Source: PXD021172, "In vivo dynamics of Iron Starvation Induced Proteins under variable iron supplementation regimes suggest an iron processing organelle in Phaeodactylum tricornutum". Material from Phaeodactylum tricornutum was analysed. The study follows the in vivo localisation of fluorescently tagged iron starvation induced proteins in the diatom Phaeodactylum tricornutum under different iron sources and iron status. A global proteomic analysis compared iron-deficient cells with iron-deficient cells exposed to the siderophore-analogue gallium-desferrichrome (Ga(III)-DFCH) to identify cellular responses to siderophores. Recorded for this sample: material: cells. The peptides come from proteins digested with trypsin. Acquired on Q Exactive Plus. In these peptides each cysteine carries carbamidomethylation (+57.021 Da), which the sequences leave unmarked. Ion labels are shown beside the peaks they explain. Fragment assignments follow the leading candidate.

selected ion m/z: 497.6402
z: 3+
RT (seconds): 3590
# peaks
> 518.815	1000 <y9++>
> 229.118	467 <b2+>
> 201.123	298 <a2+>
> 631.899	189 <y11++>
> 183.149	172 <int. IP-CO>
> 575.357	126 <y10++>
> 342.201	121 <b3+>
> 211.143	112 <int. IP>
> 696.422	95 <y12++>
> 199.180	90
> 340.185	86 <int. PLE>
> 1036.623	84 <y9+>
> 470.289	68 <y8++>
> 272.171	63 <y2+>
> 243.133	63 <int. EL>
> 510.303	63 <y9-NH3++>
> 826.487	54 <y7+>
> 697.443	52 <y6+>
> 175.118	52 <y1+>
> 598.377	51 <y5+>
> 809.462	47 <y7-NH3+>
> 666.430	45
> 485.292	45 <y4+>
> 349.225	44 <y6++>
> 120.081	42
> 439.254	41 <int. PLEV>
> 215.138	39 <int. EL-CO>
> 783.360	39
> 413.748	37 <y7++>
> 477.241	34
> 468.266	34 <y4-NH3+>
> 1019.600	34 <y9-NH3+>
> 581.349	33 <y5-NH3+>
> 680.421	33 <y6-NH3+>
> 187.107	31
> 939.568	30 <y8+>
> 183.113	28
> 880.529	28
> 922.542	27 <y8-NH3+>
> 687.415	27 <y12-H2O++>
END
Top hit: VELIPLEVLGRPR
Certainty: 99%
PTMs: none
Monoisotopic mass: 1489.8980 Da
Precursor error: +0.5 ppm
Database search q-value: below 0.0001
Taxon: Phaeodactylum tricornutum
Stretches of unproven order: G10-R11